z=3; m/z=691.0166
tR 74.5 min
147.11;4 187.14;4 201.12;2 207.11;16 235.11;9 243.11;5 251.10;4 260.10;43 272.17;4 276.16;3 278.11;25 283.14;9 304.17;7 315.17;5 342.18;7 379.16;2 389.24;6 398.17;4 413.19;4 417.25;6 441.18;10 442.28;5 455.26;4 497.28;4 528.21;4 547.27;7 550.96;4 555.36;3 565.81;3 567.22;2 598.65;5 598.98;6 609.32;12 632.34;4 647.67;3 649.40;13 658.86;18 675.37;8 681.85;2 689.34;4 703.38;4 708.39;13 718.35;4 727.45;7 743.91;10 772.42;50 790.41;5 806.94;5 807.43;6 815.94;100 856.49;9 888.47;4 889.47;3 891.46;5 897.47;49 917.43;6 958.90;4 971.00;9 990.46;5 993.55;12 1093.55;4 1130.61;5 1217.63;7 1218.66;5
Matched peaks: y2 = 272.17, y4 = 442.28, y5 = 555.36, y7 = 727.45, y8 = 856.49, y9 = 993.55, y9++ = 497.28, y10 = 1130.61, y10++ = 565.81, y11 = 1217.63, y11++ = 609.32, y12++ = 658.86, y13++ = 708.39, y14++ = 743.91, y15++ = 772.42, y16++ = 815.94, y17++ = 897.47, y17+++ = 598.65, y18++ = 971.00, y18+++ = 647.67, b2 = 278.11, b3 = 441.18, b4 = 528.21, y16-H2O++ = 806.94, y16-NH3++ = 807.43, y17-H2O++ = 888.47, b2-H2O = 260.10, b5-H2O = 567.22, a3 = 413.19, int. YS = 251.10, int. SGAV = 315.17, int. YSGA = 379.16, int. FYS = 398.17, y17+++ M+1 = 598.98
Shortlist: {"[Carbamyl]-SFYSGAVVSHHETALGLPR": "99%"}
Error: -0.2 ppm
Share of listed intensity explained: 73%
Bonds covered: 15 of 18
From protein: Zinc finger and BTB domain-containing protein 20 (ZBTB20, Q9HC78)
Location: 260-278
Precursor neutral mass: 2070.028 Da

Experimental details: The origin of the sample is Homo sapiens. The sample: strain: U2OS; treatment: hydroxyurea; time: 24 h; extract: His10-SUMO-2 conjugate purification (denaturing). Digestion protease: trypsin. The spectra were recorded with HCD fragmentation.